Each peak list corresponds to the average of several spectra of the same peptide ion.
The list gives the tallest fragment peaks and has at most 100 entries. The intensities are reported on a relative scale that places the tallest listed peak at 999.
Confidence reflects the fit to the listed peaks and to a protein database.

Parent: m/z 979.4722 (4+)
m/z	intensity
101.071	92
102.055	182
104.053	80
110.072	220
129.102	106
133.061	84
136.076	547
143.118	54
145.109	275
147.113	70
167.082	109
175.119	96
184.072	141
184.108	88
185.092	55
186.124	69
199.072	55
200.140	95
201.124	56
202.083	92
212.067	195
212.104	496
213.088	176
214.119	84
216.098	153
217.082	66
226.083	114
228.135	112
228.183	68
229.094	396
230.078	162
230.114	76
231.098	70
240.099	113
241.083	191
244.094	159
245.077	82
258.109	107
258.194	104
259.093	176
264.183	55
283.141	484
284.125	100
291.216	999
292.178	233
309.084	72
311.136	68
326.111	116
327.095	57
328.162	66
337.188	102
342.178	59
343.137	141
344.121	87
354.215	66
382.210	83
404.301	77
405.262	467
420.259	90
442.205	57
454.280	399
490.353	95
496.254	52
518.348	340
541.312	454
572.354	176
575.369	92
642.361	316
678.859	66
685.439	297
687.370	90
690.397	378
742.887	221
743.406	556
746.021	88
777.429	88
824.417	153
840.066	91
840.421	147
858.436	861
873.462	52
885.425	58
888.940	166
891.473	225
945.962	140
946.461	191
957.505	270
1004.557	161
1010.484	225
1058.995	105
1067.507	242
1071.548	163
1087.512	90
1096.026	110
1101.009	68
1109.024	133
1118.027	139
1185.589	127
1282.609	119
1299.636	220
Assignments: 291.216 = y1 | 454.280 = y2 | 541.312 = y3 | 642.361 = y4 | 743.406 = y5 | 858.436 = y6 | 957.505 = y7 | 1071.548 = y8 | 1185.589 = y9 | 1299.636 = y10 | 292.178 = b1 | 405.262 = b2 | 518.348 = b3 | 575.369 = b4 | 690.397 = b5 | 777.429 = b6 | 891.473 = b7 | 1004.557 = b8 | 678.859 = b11^2+ | 742.887 = b12^2+ | 824.417 = b13^2+ | 888.940 = b14^2+ | 945.962 = b15^2+ | 1010.484 = b16^2+ | 1067.507 = b17^2+ | 1118.027 = b18^2+ | 840.421 = y6-H2O | 1282.609 = y10-NH3 | 873.462 = b7-H2O | 1058.995 = b17-NH3^2+ | 1109.024 = b18-H2O^2+ | 264.183 = a1 | 490.353 = a3 | 184.072 = int SN-H2O | 184.108 = int PN-CO | 186.124 = int VN-CO | 199.072 = int DT-H2O | 200.140 = int NI-CO | 202.083 = int SN | 212.104 = int PN | 214.119 = int VN | 216.098 = int NT | 217.082 = int DT | 226.083 = int EN-H2O | 228.135 = int NI | 229.094 = int NN | 244.094 = int EN | 283.141 = int PNA | 328.162 = int VNN | 342.178 = int NIN | 343.137 = int NNN | 382.210 = int PNAV | 442.205 = int VNNN | 496.254 = int PNAVN | 101.071 = immonium Q | 102.055 = immonium E | 110.072 = immonium H | 136.076 = immonium Y | 145.109 = intact tag | 946.461 = b15^2+ iso1
Assignment: (+144.10)-FLLGDSNINTHQYENENTPNAVNNNVDTTSYK(+144.10) [high]
PTMs: an iTRAQ 4-plex tag on the N-terminus and an iTRAQ 4-plex tag on K32; Cleavages seen: 26 of 31; Residues whose order the peaks leave open: N9-H11, P19-V22

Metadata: Taxon: Plasmodium falciparum. Peptide fragmentation: HCD.